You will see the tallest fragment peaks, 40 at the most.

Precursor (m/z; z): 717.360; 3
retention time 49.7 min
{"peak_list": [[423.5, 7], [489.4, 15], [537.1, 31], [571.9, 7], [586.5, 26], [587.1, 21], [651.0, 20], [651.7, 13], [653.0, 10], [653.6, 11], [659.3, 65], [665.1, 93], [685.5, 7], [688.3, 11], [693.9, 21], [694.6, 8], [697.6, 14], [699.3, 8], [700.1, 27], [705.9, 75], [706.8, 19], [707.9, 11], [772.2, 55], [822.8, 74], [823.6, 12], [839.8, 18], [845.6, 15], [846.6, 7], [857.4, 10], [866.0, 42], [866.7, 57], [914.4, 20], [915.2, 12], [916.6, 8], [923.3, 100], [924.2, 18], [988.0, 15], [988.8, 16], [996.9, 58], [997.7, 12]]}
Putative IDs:
1. ASFNSTLEEVRAPSGDWKR, secure
Modified residues: none | Elemental formula: C93H144N28O31 | Backbone bonds with an ion: 12 of 18
Peaks accounted for:
423.5	y_7²⁺
489.4	y_3
537.1	y_9²⁺
586.5	y_10²⁺
651.0	y_11²⁺
653.6	b_12²⁺
665.1	y_17³⁺
772.2	y_13²⁺
822.8	y_14²⁺
845.6	y_7
846.6	y_7 13C
866.0	y_15²⁺
916.6	y_8
923.3	y_16²⁺
988.8	b_18²⁺
996.9	y_17²⁺

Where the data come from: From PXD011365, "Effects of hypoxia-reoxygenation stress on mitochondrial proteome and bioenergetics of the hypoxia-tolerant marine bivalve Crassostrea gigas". Organism: Magallana gigas. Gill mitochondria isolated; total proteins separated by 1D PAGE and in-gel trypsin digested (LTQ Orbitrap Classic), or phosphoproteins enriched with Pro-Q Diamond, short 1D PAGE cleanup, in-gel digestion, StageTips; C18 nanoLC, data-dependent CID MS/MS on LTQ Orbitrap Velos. The sample: material: gill mitochondria. Proteins were proteolysed with trypsin. The technique used to fragment the peptides was CID. Fragment tolerance: 0.5 m/z.